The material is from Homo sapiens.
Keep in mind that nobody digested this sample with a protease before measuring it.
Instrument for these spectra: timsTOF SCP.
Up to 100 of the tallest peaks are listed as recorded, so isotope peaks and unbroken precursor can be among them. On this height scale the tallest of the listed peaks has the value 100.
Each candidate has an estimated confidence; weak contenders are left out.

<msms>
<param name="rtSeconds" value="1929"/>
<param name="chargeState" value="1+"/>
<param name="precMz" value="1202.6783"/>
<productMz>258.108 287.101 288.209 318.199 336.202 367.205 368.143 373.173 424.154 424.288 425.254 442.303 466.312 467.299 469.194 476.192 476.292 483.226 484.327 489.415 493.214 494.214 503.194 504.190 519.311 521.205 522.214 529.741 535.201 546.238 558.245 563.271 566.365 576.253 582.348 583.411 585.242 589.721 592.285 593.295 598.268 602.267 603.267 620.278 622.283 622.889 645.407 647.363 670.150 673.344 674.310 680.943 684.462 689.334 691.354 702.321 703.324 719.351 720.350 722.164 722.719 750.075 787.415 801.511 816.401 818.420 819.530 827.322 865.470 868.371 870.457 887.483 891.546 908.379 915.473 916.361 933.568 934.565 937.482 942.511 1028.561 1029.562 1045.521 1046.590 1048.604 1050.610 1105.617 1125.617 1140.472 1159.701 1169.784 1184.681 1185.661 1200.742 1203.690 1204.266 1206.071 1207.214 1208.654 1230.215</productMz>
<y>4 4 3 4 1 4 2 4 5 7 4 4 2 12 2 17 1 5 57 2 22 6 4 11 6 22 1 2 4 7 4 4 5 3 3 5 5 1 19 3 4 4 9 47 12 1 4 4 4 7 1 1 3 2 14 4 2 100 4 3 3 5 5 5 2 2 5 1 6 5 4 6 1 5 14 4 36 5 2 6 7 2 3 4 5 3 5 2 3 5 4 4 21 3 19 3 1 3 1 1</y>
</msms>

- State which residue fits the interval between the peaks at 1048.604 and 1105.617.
  The two peaks differ by 57.013; this matches glycine (G), residue mass 57.021.

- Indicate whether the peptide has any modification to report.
  No, none.

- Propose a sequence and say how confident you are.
  PGDNHVVPVLR
Confidence: 99%

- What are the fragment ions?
  287.101 -> int GDN, 288.209 -> y2, 336.202 -> int HVV, 424.154 -> int GDNH, 466.312 -> y4-H2O, 484.327 -> y4, 493.214 -> a5, 494.214 -> a5 isotope, 503.194 -> b5-H2O, 504.190 -> b5-NH3, 521.205 -> b5, 522.214 -> b5 isotope, 566.365 -> y5-NH3, 583.411 -> y5, 592.285 -> a6, 593.295 -> a6 isotope, 602.267 -> b6-H2O, 603.267 -> b6-NH3, 620.278 -> b6, 691.354 -> a7, 702.321 -> b7-NH3, 703.324 -> b7-NH3 isotope, 719.351 -> b7, 720.350 -> b7 isotope, 816.401 -> b8, 819.530 -> y7, 887.483 -> a9, 915.473 -> b9, 933.568 -> y8, 934.565 -> y8 isotope, 1028.561 -> b10, 1029.562 -> b10 isotope, 1048.604 -> y9, 1105.617 -> y10, 1184.681 -> parent-H2O, 1185.661 -> parent-NH3

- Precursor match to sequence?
  The mass error is +11.9 ppm, as the calculated m/z is 1202.6640.

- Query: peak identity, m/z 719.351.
  That's b7 at m/z 719.351, in other words the first 7 residues (PGDNHVV), charge 1+.